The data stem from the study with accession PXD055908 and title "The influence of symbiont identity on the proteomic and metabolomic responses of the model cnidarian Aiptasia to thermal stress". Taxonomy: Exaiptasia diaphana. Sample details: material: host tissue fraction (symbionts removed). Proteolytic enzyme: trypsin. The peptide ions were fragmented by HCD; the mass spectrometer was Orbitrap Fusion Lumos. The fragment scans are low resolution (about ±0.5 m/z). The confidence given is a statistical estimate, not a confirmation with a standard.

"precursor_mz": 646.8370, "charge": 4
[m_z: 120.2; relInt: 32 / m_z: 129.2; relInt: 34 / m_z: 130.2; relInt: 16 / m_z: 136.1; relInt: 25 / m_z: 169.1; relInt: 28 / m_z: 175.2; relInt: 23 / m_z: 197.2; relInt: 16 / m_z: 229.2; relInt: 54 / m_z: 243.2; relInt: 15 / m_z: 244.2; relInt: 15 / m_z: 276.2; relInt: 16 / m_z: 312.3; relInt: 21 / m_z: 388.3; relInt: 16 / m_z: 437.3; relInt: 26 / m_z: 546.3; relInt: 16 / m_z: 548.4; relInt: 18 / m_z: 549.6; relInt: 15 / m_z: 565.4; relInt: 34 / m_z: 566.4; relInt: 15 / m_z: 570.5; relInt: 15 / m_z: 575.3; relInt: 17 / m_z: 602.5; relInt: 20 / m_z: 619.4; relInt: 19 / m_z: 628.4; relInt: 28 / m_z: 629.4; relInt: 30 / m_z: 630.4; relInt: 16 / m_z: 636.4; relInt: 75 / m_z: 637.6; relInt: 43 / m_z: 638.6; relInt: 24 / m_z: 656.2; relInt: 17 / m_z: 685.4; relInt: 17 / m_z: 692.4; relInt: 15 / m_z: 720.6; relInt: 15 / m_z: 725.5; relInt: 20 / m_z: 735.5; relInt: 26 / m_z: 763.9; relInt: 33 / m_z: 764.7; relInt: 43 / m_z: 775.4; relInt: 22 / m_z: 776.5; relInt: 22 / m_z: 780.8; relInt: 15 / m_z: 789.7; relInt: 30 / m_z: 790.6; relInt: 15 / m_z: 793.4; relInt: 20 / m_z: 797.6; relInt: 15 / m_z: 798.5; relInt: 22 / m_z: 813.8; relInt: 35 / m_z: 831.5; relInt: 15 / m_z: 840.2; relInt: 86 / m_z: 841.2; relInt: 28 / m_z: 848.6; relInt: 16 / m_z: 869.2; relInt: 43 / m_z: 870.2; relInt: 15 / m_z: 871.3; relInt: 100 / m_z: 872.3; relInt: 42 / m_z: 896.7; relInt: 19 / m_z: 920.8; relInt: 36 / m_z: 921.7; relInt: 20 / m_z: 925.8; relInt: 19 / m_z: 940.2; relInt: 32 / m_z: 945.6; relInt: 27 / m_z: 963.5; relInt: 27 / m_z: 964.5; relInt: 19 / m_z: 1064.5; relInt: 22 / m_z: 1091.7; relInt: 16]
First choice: NKFTSQSLTEDELKDLVAQYVR
How sure: high
Modified residues: none | Backbone bonds with an ion: 13 of 21 | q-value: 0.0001 | Precursor neutral mass: 2583.319 Da | Stretches of unproven order: N1-K2, F3-Q6, E10-L13, Y20-V21
Assigned peaks: {"y1": 175.2, "y3": 437.3, "y4": 565.4, "y5": 636.4, "y6": 735.5, "y7": 848.6, "y8": 963.5, "y9": 1091.7, "y13++": 789.7, "y14++": 840.2, "y15++": 896.7, "y16++": 940.2, "b2": 243.2, "b7": 793.4, "b15++": 869.2, "b16++": 925.8, "y4-NH3": 548.4, "y5-NH3": 619.4, "y8-H2O": 945.6, "b7-H2O": 775.4, "b7-NH3": 776.5, "Imm-F": 120.2, "Imm-Y": 136.1, "y4 isotope": 566.4, "y8 isotope": 964.5}